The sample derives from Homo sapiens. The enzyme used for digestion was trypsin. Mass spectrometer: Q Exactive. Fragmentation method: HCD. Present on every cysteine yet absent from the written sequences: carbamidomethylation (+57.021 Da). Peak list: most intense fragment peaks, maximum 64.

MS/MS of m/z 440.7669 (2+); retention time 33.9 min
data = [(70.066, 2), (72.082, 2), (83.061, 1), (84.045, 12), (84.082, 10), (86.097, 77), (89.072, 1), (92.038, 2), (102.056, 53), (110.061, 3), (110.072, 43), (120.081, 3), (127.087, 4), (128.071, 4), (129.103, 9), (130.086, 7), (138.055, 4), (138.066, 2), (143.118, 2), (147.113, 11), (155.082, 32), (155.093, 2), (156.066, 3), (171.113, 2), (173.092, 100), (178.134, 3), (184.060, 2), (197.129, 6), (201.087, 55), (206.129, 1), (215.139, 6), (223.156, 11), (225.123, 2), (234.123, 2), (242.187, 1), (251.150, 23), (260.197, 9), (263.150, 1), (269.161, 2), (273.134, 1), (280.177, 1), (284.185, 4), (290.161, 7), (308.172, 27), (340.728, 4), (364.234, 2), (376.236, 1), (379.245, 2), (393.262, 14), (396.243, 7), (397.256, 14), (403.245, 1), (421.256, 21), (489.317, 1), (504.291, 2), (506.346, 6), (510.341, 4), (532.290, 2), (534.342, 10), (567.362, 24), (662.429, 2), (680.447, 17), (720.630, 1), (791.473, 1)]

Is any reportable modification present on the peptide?
The answer is no.

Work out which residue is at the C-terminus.
Lysine, i.e. K.

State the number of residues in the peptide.
8 residues long.

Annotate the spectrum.
147.113 -> y(1)+ +K, 260.197 -> y(2)+ +L, 397.256 -> y(3)+ +H, 510.341 -> y(4)+ +L, 567.362 -> y(5)+ +G, 284.185 -> y(5)++, 680.447 -> y(6)+ +L, 340.728 -> y(6)++, 201.087 -> b(2)+ +AE, 129.103 -> y(1)-H2O+, 130.086 -> y(1)-NH3+, 242.187 -> y(2)-H2O+, 379.245 -> y(3)-H2O+, 791.473 -> y(7)-H2O+, 396.243 -> y(7)-H2O++, 173.092 -> a(2)+, 143.118 -> internal LG-CO, 171.113 -> internal LG, 223.156 -> internal LH-CO, 251.150 -> internal LH, 308.172 -> internal GLH, 364.234 -> internal LHL, 421.256 -> internal LGLH, 84.045 -> imm(E-H2O), 84.082 -> imm(K-NH3), 86.097 -> imm(L/I), 102.056 -> imm(E), 110.072 -> imm(H)

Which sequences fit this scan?
AELGLHLK - 99%

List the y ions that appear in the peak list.
y1, y2, y3, y4, y5 and y6.

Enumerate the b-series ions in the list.
b2.